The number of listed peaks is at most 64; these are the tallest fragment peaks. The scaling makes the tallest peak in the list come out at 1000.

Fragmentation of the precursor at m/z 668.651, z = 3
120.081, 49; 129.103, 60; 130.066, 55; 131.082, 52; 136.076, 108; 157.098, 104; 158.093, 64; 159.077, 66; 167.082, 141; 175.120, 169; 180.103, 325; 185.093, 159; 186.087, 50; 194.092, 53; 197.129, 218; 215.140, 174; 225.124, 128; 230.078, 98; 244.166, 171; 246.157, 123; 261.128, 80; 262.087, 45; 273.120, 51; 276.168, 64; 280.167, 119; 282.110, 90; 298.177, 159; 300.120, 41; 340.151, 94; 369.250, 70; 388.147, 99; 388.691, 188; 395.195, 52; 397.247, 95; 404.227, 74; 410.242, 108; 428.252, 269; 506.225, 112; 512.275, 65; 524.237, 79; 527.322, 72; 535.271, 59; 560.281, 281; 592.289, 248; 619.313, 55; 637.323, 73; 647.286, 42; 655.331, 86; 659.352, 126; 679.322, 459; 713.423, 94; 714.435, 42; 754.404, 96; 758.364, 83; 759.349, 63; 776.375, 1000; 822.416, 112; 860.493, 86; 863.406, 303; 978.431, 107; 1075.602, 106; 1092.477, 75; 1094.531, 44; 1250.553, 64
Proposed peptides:
1. ELDPSLVSANDSPSGMQTR, probability 99%
PTMs: none | Molecular formula: C81H134N24O33S | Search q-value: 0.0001 | From protein: Telomere-associated protein RIF1 (RIF1, Q5UIP0) | Position in protein: 2150-2168 | Protein's organism: Homo sapiens | Precursor neutral mass: 2002.931 Da
Annotation: internal SA-CO = 131.082; internal PS-CO = 157.098; y1-NH3 = 158.093; internal SA = 159.077; internal PS-H2O = 167.082; y1 = 175.120; internal PS = 185.093; internal AN = 186.087; a2 = 215.140; b2-H2O = 225.124; internal ND = 230.078; internal SAN = 273.120; y2 = 276.168; internal PSL-H2O = 280.167; internal DPS-H2O = 282.110; internal PSL = 298.177; internal DPS = 300.120; b3-H2O = 340.151; internal SAND = 388.147; y7 2+ = 388.691; internal PSLV = 397.247; y3 = 404.227; b5-H2O = 524.237; y4 = 535.271; y5 = 592.289; b6-H2O = 637.323; b6 = 655.331; y6 = 679.322; b7 = 754.404; y7-H2O = 758.364; y7-NH3 = 759.349; y7 = 776.375; y8 = 863.406; y9 = 978.431; y10 = 1092.477; y12 = 1250.553
Apparently also in the isolation window: IM(ox)NTFSVVPSPK, charge 2, m/z 668.35; its peaks: y2 = 244.166; b2 = 261.128; y4 = 428.252; y5 = 527.322; y7 = 713.423; y8 = 860.493

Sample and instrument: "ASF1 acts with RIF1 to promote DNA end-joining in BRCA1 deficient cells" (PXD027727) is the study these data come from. The sample originates from Homo sapiens. Proteolytic enzyme: trypsin. Fragmentation was carried out by HCD, with Q Exactive HF as the instrument.